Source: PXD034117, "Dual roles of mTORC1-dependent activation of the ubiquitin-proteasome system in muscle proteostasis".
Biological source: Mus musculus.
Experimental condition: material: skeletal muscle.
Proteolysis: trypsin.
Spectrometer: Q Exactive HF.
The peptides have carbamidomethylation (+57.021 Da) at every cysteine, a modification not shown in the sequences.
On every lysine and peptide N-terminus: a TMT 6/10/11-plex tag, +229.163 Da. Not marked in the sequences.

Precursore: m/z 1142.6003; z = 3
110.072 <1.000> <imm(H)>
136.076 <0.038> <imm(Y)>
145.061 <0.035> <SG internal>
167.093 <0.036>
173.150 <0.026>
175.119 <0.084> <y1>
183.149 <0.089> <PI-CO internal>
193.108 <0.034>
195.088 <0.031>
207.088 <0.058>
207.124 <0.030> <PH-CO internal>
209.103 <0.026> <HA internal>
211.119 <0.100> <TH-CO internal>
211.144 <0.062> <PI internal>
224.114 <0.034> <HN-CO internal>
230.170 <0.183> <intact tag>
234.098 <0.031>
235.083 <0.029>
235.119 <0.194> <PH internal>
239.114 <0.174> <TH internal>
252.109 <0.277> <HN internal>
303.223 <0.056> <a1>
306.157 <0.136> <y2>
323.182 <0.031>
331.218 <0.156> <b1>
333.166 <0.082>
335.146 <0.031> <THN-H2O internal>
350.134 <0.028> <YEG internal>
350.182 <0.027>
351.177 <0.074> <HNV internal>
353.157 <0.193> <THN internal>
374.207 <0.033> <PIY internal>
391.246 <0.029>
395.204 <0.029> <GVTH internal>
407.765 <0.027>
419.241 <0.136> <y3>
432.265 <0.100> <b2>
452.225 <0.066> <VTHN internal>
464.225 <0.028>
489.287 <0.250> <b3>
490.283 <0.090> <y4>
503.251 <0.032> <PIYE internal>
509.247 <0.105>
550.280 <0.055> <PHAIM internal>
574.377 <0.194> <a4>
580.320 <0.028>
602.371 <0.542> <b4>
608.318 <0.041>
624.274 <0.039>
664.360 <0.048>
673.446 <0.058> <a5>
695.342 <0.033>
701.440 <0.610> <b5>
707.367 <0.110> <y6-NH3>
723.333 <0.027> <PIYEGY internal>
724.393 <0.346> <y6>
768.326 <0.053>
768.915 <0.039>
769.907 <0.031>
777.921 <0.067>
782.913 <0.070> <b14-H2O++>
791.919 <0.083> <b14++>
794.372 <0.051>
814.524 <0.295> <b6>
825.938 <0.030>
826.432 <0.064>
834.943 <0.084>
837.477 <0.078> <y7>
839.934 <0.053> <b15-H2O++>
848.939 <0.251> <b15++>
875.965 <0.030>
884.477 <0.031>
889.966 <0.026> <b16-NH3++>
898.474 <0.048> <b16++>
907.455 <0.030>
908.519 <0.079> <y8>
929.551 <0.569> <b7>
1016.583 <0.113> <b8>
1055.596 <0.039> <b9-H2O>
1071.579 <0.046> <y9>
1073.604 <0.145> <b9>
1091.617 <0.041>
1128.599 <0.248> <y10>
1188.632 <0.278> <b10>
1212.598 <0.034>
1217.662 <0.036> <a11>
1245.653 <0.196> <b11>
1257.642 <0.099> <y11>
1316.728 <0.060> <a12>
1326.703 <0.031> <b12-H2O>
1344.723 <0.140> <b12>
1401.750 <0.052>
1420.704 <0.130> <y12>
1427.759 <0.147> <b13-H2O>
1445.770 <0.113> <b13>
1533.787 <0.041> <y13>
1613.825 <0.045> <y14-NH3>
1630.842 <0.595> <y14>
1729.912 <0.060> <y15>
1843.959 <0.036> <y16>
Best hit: TTGIVLDSGDGVTHNVPIYEGYALPHAIMR [0.99]
Modifications: only the fixed ones
Elemental formula: C150[13C]4H242N39[15N]O46S
Calculated monoisotopic mass: 3424.7652 Da
Error: +4.0 ppm
Matched intensity: 88%
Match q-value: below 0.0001
Observed mass: 3424.779 Da
Residues the ladder does not order: P25-H26